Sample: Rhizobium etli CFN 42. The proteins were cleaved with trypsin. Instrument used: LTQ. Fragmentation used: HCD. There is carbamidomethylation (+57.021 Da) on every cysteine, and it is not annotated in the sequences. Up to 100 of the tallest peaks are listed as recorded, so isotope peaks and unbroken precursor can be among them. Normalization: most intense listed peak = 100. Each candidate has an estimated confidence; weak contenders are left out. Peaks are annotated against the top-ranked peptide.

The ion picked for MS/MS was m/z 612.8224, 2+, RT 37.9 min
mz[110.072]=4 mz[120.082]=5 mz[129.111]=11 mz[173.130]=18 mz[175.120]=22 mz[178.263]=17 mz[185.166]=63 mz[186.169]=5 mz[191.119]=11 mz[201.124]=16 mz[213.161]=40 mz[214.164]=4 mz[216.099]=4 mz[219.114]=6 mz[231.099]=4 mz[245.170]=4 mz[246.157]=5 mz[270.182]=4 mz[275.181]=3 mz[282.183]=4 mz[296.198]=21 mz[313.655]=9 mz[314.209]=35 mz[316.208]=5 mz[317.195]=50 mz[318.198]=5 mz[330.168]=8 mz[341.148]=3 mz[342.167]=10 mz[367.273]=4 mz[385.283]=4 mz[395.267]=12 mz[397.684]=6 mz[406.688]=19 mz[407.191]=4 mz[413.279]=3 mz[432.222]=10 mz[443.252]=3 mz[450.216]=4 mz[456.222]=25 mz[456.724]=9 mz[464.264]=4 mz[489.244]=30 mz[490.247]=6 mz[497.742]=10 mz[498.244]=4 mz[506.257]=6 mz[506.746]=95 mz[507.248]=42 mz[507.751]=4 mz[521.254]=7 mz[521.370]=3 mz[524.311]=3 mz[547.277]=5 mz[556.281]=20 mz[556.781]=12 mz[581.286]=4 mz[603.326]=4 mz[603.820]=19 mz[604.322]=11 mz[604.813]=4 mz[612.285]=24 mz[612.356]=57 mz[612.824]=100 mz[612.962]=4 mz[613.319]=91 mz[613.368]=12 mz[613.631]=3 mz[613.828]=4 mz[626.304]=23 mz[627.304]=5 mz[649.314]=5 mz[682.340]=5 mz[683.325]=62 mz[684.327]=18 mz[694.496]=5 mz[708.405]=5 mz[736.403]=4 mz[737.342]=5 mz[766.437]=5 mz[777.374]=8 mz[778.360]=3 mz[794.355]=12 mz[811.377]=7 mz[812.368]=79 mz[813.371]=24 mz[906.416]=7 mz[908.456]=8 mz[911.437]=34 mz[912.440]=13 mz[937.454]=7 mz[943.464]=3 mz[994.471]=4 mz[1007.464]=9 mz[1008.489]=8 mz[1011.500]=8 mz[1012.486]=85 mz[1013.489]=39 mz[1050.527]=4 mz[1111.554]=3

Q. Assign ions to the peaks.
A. 175.120 y1+ +R; 246.157 y2+ +A; 317.195 y3+ +A; 432.222 y4+ +N[Deamidated]; 489.244 y5+ +G; 626.304 y6+ +H; 313.655 y6++; 683.325 y7+ +G; 342.167 y7++; 812.368 y8+ +E; 406.688 y8++; 911.437 y9+ +V; 456.222 y9++; 1012.486 y10+ +T; 506.746 y10++; 1111.554 y11+ +V; 556.281 y11++; 213.161 b2+ +LV; 314.209 b3+ +T; 413.279 b4+ +V; 736.403 b7+ +EGH; 908.456 b9+ +GN[Deamidated]; 1050.527 b11+ +AA; 794.355 y8-H2O+; 397.684 y8-H2O++; 994.471 y10-H2O+; 497.742 y10-H2O++; 547.277 y11-H2O++; 296.198 b3-H2O+; 395.267 b4-H2O+; 524.311 b5-H2O+; 185.166 a2+; 385.283 a4+; 708.405 a7+; 603.820 prec-H2O++; 612.824 prec++; 173.130 int(VT-CO); 201.124 int(VT); 330.168 int(TVE); 110.072 immonium H; 186.169 a2+ M+1; 214.164 b2+ M+1; 318.198 y3+ M+1; 407.191 y8++ M+1; 456.724 y9++ M+1; 490.247 y5+ M+1; 498.244 y10-H2O++ M+1; 507.248 y10++ M+1; 507.751 y10++ M+2; 556.781 y11++ M+1; 604.322 prec-H2O++ M+1; 627.304 y6+ M+1; 684.327 y7+ M+1; 813.371 y8+ M+1; 912.440 y9+ M+1; 1013.489 y10+ M+1

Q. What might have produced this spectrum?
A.
* LVTVEGHGN[Deamidated]AAR | 99%

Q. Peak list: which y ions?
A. y1, y2, y3, y4, y5, y6, y7, y8, y9, y10 and y11.

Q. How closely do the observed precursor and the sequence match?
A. Calc. m/z 612.8202, error +3.6 ppm.

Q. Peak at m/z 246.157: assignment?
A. Peak at m/z 246.157, assigned y2+: the last 2 residues (AR), charge 1+.